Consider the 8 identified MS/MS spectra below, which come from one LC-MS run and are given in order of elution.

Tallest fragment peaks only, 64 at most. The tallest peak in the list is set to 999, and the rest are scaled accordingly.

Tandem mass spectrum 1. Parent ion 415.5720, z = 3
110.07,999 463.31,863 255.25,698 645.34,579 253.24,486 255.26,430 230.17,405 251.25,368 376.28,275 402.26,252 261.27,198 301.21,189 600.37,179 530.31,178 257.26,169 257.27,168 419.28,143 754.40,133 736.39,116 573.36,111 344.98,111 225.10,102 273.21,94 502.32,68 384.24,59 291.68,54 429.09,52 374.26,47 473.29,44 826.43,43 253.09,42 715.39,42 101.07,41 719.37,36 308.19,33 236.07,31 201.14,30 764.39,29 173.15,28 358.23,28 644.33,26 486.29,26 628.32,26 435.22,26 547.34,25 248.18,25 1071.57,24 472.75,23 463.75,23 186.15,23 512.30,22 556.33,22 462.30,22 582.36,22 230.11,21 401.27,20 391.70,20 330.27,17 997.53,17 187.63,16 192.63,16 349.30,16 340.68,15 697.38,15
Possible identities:
1. [+229.1629]-ATQDHSK[+229.1629]: 0.99
Elemental formula: C47[13C]8H91N13[15N]2O17; Theoretical neutral mass: 1243.6926 Da; Backbone bonds with an ion: 6 of 6; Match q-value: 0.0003
Fragment assignments:
110.07,999 [immonium H] 463.31,863 [y2] 255.25,698 [none] 645.34,579 [b4] 253.24,486 [none] 255.26,430 [none] 230.17,405 [intact tag] 251.25,368 [none] 376.28,275 [y1] 402.26,252 [b2] 261.27,198 [none] 301.21,189 [b1] 600.37,179 [y3] 530.31,178 [b3] 257.26,169 [none] 257.27,168 [none] 419.28,143 [none] 754.40,133 [none] 736.39,116 [none] 573.36,111 [none] 344.98,111 [none] 225.10,102 [HS internal] 273.21,94 [a1] 502.32,68 [a3] 384.24,59 [b2-H2O] 291.68,54 [y3-H2O 2+] 429.09,52 [none] 374.26,47 [a2] 473.29,44 [none] 826.43,43 [y5-NH3] 253.09,42 [DH internal] 715.39,42 [y4] 101.07,41 [immonium Q] 719.37,36 [none] 308.19,33 [none] 236.07,31 [none] 201.14,30 [none] 764.39,29 [b5-H2O] 173.15,28 [none] 358.23,28 [none] 644.33,26 [none] 486.29,26 [none] 628.32,26 [b4-NH3] 435.22,26 [b6 2+] 547.34,25 [none] 248.18,25 [none] 1071.57,24 [none] 472.75,23 [y6 2+] 463.75,23 [y6-H2O 2+] 186.15,23 [none] 512.30,22 [b3-H2O] 556.33,22 [none] 462.30,22 [none] 582.36,22 [y3-H2O] 230.11,21 [TQ internal] 401.27,20 [none] 391.70,20 [b5 2+] 330.27,17 [none] 997.53,17 [none] 187.63,16 [none] 192.63,16 [none] 349.30,16 [none] 340.68,15 [none] 697.38,15 [y4-H2O]

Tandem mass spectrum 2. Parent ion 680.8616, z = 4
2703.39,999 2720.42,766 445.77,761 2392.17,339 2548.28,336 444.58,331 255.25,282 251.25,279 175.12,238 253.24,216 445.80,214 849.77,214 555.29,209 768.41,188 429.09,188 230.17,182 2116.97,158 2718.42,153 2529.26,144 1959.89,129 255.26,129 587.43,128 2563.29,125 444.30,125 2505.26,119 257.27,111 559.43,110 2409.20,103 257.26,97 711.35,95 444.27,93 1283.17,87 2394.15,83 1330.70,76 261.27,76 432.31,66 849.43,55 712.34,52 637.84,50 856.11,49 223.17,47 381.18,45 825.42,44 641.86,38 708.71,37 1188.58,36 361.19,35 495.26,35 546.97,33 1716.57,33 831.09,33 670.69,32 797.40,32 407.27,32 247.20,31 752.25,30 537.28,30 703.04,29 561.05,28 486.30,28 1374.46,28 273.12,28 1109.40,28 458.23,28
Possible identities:
1. [+229.1629]-K[+229.1629]PEGEGSRPQGGQGEGRPPADR: 0.90
Elemental formula: C107[13C]8H188N36[15N]2O38; Theoretical neutral mass: 2719.4156 Da; Backbone bonds with an ion: 10 of 21; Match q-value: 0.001
Fragment assignments:
2703.39,999 [none] 2720.42,766 [precursor] 445.77,761 [none] 2392.17,339 [none] 2548.28,336 [none] 444.58,331 [none] 255.25,282 [none] 251.25,279 [none] 175.12,238 [y1] 253.24,216 [none] 445.80,214 [none] 849.77,214 [none] 555.29,209 [y5] 768.41,188 [y7] 429.09,188 [none] 230.17,182 [intact tag] 2116.97,158 [y21-NH3] 2718.42,153 [none] 2529.26,144 [none] 1959.89,129 [none] 255.26,129 [none] 587.43,128 [b1] 2563.29,125 [none] 444.30,125 [none] 2505.26,119 [none] 257.27,111 [none] 559.43,110 [a1] 2409.20,103 [none] 257.26,97 [none] 711.35,95 [y14 2+] 444.27,93 [none] 1283.17,87 [none] 2394.15,83 [none] 1330.70,76 [none] 261.27,76 [none] 432.31,66 [none] 849.43,55 [none] 712.34,52 [none] 637.84,50 [none] 856.11,49 [none] 223.17,47 [none] 381.18,45 [none] 825.42,44 [none] 641.86,38 [b8-NH3 2+] 708.71,37 [none] 1188.58,36 [none] 361.19,35 [y3] 495.26,35 [none] 546.97,33 [b12 3+] 1716.57,33 [none] 831.09,33 [none] 670.69,32 [b16 3+] 797.40,32 [none] 407.27,32 [b3 2+] 247.20,31 [none] 752.25,30 [none] 537.28,30 [y5-H2O] 703.04,29 [none] 561.05,28 [none] 486.30,28 [none] 1374.46,28 [none] 273.12,28 [y2-NH3] 1109.40,28 [none] 458.23,28 [y4]

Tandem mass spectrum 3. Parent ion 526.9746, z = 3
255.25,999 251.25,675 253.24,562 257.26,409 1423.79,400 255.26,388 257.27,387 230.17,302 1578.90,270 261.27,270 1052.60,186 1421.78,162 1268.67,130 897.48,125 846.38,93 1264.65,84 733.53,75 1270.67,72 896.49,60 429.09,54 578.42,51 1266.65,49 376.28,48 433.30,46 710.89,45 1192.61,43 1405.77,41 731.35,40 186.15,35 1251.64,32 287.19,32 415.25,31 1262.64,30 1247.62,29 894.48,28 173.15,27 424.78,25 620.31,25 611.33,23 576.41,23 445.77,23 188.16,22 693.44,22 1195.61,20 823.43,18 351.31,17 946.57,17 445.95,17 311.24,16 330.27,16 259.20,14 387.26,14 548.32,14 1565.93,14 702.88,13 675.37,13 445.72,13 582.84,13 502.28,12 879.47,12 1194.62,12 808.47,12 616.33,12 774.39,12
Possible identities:
1. [+229.1629]-GQSNDDK[+229.1629]K[+229.1629]: 0.90
Elemental formula: C58[13C]12H118N15[15N]3O22; Theoretical neutral mass: 1577.8982 Da; Backbone bonds with an ion: 7 of 7; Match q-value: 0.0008
Fragment assignments:
255.25,999 [none] 251.25,675 [none] 253.24,562 [none] 257.26,409 [none] 1423.79,400 [none] 255.26,388 [none] 257.27,387 [none] 230.17,302 [intact tag] 1578.90,270 [precursor] 261.27,270 [none] 1052.60,186 [none] 1421.78,162 [none] 1268.67,130 [none] 897.48,125 [none] 846.38,93 [b6] 1264.65,84 [none] 733.53,75 [y2] 1270.67,72 [none] 896.49,60 [none] 429.09,54 [none] 578.42,51 [none] 1266.65,49 [none] 376.28,48 [y1] 433.30,46 [none] 710.89,45 [none] 1192.61,43 [none] 1405.77,41 [none] 731.35,40 [b5] 186.15,35 [none] 1251.64,32 [none] 287.19,32 [b1] 415.25,31 [b2] 1262.64,30 [none] 1247.62,29 [none] 894.48,28 [none] 173.15,27 [none] 424.78,25 [y3 2+] 620.31,25 [none] 611.33,23 [none] 576.41,23 [none] 445.77,23 [none] 188.16,22 [none] 693.44,22 [none] 1195.61,20 [none] 823.43,18 [none] 351.31,17 [none] 946.57,17 [y4-NH3] 445.95,17 [none] 311.24,16 [none] 330.27,16 [none] 259.20,14 [a1] 387.26,14 [a2] 548.32,14 [none] 1565.93,14 [none] 702.88,13 [none] 675.37,13 [none] 445.72,13 [none] 582.84,13 [y6 2+] 502.28,12 [b3] 879.47,12 [none] 1194.62,12 [none] 808.47,12 [none] 616.33,12 [b4] 774.39,12 [none]

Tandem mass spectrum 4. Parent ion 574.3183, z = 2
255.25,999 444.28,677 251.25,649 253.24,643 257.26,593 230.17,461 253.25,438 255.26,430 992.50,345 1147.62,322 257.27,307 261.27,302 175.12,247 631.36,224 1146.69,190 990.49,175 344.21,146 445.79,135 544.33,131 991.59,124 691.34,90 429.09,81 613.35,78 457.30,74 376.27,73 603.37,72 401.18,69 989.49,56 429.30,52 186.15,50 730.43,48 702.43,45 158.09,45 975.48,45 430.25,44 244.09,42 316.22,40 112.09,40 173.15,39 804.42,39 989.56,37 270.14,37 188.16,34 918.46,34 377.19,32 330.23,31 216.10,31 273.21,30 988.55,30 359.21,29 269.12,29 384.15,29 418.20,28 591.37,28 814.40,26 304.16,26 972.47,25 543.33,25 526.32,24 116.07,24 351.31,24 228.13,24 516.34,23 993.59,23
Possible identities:
1. [+229.1629]-NLSSVNER: 0.90
Elemental formula: C44[13C]4H83N14[15N]O17; Theoretical neutral mass: 1146.6196 Da; Backbone bonds with an ion: 7 of 7; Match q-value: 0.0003
Fragment assignments:
255.25,999 [none] 444.28,677 [none] 251.25,649 [none] 253.24,643 [none] 257.26,593 [none] 230.17,461 [intact tag] 253.25,438 [none] 255.26,430 [none] 992.50,345 [none] 1147.62,322 [precursor] 257.27,307 [none] 261.27,302 [none] 175.12,247 [y1] 631.36,224 [b4] 1146.69,190 [none] 990.49,175 [none] 344.21,146 [b1] 445.79,135 [none] 544.33,131 [b3] 991.59,124 [none] 691.34,90 [y6] 429.09,81 [none] 613.35,78 [b4-H2O] 457.30,74 [b2] 376.27,73 [none] 603.37,72 [a4] 401.18,69 [y3-NH3] 989.49,56 [none] 429.30,52 [a2] 186.15,50 [none] 730.43,48 [b5] 702.43,45 [a5] 158.09,45 [y1-NH3] 975.48,45 [none] 430.25,44 [none] 244.09,42 [none] 316.22,40 [a1] 112.09,40 [immonium R-NH3] 173.15,39 [none] 804.42,39 [y7] 989.56,37 [none] 270.14,37 [none] 188.16,34 [none] 918.46,34 [none] 377.19,32 [none] 330.23,31 [none] 216.10,31 [none] 273.21,30 [none] 988.55,30 [none] 359.21,29 [none] 269.12,29 [none] 384.15,29 [none] 418.20,28 [y3] 591.37,28 [none] 814.40,26 [none] 304.16,26 [y2] 972.47,25 [none] 543.33,25 [none] 526.32,24 [b3-H2O] 116.07,24 [none] 351.31,24 [none] 228.13,24 [none] 516.34,23 [a3] 993.59,23 [none]

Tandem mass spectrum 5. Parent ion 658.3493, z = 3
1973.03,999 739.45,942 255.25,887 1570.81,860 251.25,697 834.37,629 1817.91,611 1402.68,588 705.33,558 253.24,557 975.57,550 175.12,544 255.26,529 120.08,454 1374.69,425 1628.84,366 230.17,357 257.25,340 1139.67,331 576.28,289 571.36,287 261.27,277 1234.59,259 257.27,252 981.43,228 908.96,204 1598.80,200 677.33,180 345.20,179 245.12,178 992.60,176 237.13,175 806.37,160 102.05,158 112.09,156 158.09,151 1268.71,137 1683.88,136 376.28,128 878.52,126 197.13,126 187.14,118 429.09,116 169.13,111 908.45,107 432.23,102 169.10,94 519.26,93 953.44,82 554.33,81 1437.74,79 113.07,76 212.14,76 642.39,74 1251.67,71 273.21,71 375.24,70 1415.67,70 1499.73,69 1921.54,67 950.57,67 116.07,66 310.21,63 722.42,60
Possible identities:
1. [+229.1629]-DSSGEEFPRPAPVLSR: 0.99
Elemental formula: C83[13C]4H138N23[15N]O28; Theoretical neutral mass: 1972.0217 Da; Backbone bonds with an ion: 13 of 15; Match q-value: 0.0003
Fragment assignments:
1973.03,999 [precursor] 739.45,942 [y7] 255.25,887 [none] 1570.81,860 [a13] 251.25,697 [none] 834.37,629 [b6] 1817.91,611 [none] 1402.68,588 [b11] 705.33,558 [b5] 253.24,557 [none] 975.57,550 [y9-NH3] 175.12,544 [y1] 255.26,529 [none] 120.08,454 [immonium F] 1374.69,425 [a11] 1628.84,366 [y15] 230.17,357 [intact tag] 257.25,340 [none] 1139.67,331 [y10] 576.28,289 [b4] 571.36,287 [y5] 261.27,277 [none] 1234.59,259 [b9] 257.27,252 [none] 981.43,228 [b7] 908.96,204 [none] 1598.80,200 [b13] 677.33,180 [a5] 345.20,179 [b1] 245.12,178 [y2-NH3] 992.60,176 [y9] 237.13,175 [none] 806.37,160 [a6] 102.05,158 [immonium E] 112.09,156 [immonium R-NH3] 158.09,151 [y1-NH3] 1268.71,137 [y11] 1683.88,136 [none] 376.28,128 [none] 878.52,126 [y8-NH3] 197.13,126 [PV internal] 187.14,118 [none] 429.09,116 [none] 169.13,111 [PV-CO internal] 908.45,107 [none] 432.23,102 [b2] 169.10,94 [PA internal] 519.26,93 [b3] 953.44,82 [a7] 554.33,81 [y5-NH3] 1437.74,79 [y13-NH3] 113.07,76 [none] 212.14,76 [none] 642.39,74 [y6] 1251.67,71 [y11-NH3] 273.21,71 [none] 375.24,70 [y3] 1415.67,70 [none] 1499.73,69 [b12] 1921.54,67 [none] 950.57,67 [none] 116.07,66 [none] 310.21,63 [PVL internal] 722.42,60 [y7-NH3]

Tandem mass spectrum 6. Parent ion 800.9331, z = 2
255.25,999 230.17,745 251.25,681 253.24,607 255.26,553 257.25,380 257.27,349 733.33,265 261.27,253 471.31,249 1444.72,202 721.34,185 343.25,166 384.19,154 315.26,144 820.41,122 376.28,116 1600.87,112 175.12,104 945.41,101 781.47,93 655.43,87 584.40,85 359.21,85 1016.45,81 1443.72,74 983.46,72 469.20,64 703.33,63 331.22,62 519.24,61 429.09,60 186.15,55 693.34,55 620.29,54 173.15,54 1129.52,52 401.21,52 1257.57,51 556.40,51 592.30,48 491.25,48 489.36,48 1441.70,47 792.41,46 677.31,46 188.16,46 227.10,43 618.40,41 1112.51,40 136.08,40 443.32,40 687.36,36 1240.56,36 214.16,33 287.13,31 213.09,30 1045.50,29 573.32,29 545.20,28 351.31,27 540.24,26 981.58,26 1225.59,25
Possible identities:
1. [+229.1629]-EC[+57.0215]TTVYELK[+229.1629]: 0.90
Elemental formula: C65[13C]8H119N13[15N]2O22S; Theoretical neutral mass: 1599.8584 Da; Backbone bonds with an ion: 8 of 8; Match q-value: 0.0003
Fragment assignments:
255.25,999 [none] 230.17,745 [intact tag] 251.25,681 [none] 253.24,607 [none] 255.26,553 [none] 257.25,380 [none] 257.27,349 [none] 733.33,265 [none] 261.27,253 [none] 471.31,249 [none] 1444.72,202 [none] 721.34,185 [b4] 343.25,166 [none] 384.19,154 [none] 315.26,144 [none] 820.41,122 [b5] 376.28,116 [y1] 1600.87,112 [precursor] 175.12,104 [none] 945.41,101 [none] 781.47,93 [y4] 655.43,87 [none] 584.40,85 [none] 359.21,85 [b1] 1016.45,81 [none] 1443.72,74 [none] 983.46,72 [b6] 469.20,64 [none] 703.33,63 [b4-H2O] 331.22,62 [a1] 519.24,61 [b2] 429.09,60 [none] 186.15,55 [none] 693.34,55 [a4] 620.29,54 [b3] 173.15,54 [none] 1129.52,52 [none] 401.21,52 [none] 1257.57,51 [none] 556.40,51 [none] 592.30,48 [a3] 491.25,48 [a2] 489.36,48 [y2] 1441.70,47 [none] 792.41,46 [a5] 677.31,46 [none] 188.16,46 [none] 227.10,43 [none] 618.40,41 [y3] 1112.51,40 [b7] 136.08,40 [immonium Y] 443.32,40 [none] 687.36,36 [none] 1240.56,36 [none] 214.16,33 [none] 287.13,31 [none] 213.09,30 [none] 1045.50,29 [none] 573.32,29 [none] 545.20,28 [none] 351.31,27 [none] 540.24,26 [none] 981.58,26 [y6] 1225.59,25 [b8]
Probably co-isolated: [+229.1629]-IQIAPDSGGMPER (2+, m/z 800.42): 175.12 is y1; 401.21 is y3; 471.31 is b2; 584.40 is b3; 655.43 is b4; 733.33 is y7; 945.41 is y9; 1016.45 is y10; 1129.52 is y11

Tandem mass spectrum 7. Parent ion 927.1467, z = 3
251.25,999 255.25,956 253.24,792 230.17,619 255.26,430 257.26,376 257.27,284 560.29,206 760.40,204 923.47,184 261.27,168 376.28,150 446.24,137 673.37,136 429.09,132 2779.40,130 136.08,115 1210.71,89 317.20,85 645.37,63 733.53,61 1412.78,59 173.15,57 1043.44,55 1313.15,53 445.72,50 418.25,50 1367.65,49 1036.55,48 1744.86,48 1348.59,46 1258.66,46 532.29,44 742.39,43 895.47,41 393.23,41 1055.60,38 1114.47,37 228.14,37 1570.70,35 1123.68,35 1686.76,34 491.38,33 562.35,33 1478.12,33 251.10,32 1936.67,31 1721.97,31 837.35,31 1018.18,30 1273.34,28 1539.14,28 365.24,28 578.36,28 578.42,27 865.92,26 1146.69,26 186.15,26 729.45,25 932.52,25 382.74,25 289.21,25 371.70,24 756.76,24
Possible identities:
1. [+229.1629]-SENLSYIESDSDSENFK[+229.1629]K[+229.1629]: 0.99
Elemental formula: C112[13C]12H194N25[15N]3O43; Theoretical neutral mass: 2778.4168 Da; Backbone bonds with an ion: 12 of 17; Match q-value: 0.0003
Fragment assignments:
251.25,999 [none] 255.25,956 [none] 253.24,792 [none] 230.17,619 [intact tag] 255.26,430 [none] 257.26,376 [none] 257.27,284 [none] 560.29,206 [b3] 760.40,204 [b5] 923.47,184 [b6] 261.27,168 [none] 376.28,150 [y1] 446.24,137 [b2] 673.37,136 [b4] 429.09,132 [none] 2779.40,130 [none] 136.08,115 [immonium Y] 1210.71,89 [y6] 317.20,85 [b1] 645.37,63 [a4] 733.53,61 [y2] 1412.78,59 [y8] 173.15,57 [none] 1043.44,55 [none] 1313.15,53 [none] 445.72,50 [none] 418.25,50 [a2] 1367.65,49 [b10] 1036.55,48 [b7] 1744.86,48 [none] 1348.59,46 [none] 1258.66,46 [none] 532.29,44 [a3] 742.39,43 [b5-H2O] 895.47,41 [a6] 393.23,41 [none] 1055.60,38 [none] 1114.47,37 [none] 228.14,37 [none] 1570.70,35 [none] 1123.68,35 [y5] 1686.76,34 [none] 491.38,33 [none] 562.35,33 [y5 2+] 1478.12,33 [none] 251.10,32 [none] 1936.67,31 [none] 1721.97,31 [none] 837.35,31 [none] 1018.18,30 [none] 1273.34,28 [none] 1539.14,28 [none] 365.24,28 [none] 578.36,28 [none] 578.42,27 [none] 865.92,26 [none] 1146.69,26 [none] 186.15,26 [none] 729.45,25 [none] 932.52,25 [none] 382.74,25 [none] 289.21,25 [a1] 371.70,24 [none] 756.76,24 [none]

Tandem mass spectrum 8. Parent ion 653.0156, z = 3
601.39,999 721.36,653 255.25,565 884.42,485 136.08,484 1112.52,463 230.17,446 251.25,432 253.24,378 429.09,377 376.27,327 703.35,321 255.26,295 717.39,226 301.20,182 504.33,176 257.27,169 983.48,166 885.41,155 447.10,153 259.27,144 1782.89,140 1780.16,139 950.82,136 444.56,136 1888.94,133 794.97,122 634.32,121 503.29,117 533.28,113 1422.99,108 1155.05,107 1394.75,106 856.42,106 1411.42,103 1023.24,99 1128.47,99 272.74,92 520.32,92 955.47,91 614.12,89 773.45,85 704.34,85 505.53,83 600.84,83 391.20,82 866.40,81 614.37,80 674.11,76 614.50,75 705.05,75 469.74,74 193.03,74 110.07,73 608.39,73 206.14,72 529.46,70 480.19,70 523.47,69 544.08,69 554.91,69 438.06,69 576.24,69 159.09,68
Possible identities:
1. [+229.1629]-ESSTSYVEMIPQK[+229.1629]: 0.99
Elemental formula: C80[13C]8H143N17[15N]2O28S; Theoretical neutral mass: 1956.0280 Da; Backbone bonds with an ion: 9 of 12; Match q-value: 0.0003
Fragment assignments:
601.39,999 [y3] 721.36,653 [b5] 255.25,565 [none] 884.42,485 [b6] 136.08,484 [immonium Y] 1112.52,463 [b8] 230.17,446 [intact tag] 251.25,432 [none] 253.24,378 [none] 429.09,377 [none] 376.27,327 [y1] 703.35,321 [b5-H2O] 255.26,295 [none] 717.39,226 [none] 301.20,182 [y3 2+] 504.33,176 [y2] 257.27,169 [none] 983.48,166 [b7] 885.41,155 [none] 447.10,153 [none] 259.27,144 [none] 1782.89,140 [none] 1780.16,139 [none] 950.82,136 [none] 444.56,136 [none] 1888.94,133 [none] 794.97,122 [none] 634.32,121 [b4] 503.29,117 [none] 533.28,113 [b3] 1422.99,108 [none] 1155.05,107 [none] 1394.75,106 [none] 856.42,106 [a6] 1411.42,103 [none] 1023.24,99 [none] 1128.47,99 [none] 272.74,92 [none] 520.32,92 [none] 955.47,91 [none] 614.12,89 [none] 773.45,85 [none] 704.34,85 [none] 505.53,83 [none] 600.84,83 [none] 391.20,82 [none] 866.40,81 [b6-H2O] 614.37,80 [none] 674.11,76 [none] 614.50,75 [none] 705.05,75 [none] 469.74,74 [none] 193.03,74 [none] 110.07,73 [none] 608.39,73 [none] 206.14,72 [none] 529.46,70 [none] 480.19,70 [none] 523.47,69 [none] 544.08,69 [none] 554.91,69 [none] 438.06,69 [none] 576.24,69 [none] 159.09,68 [none]

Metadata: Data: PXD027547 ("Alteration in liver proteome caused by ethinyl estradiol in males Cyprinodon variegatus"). The sample is from Cyprinodon variegatus. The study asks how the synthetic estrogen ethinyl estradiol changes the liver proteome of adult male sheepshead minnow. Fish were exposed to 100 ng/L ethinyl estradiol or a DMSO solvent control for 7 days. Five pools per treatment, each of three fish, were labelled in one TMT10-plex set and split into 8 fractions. The sample: run type: fraction series; material: liver; sex: male; TMT mix: 5 ethinyl estradiol 100 ng/L pools and 5 solvent control (DMSO) pools; time: 7 days exposure. The sample was digested using trypsin. Spectra were acquired on LTQ Orbitrap Elite.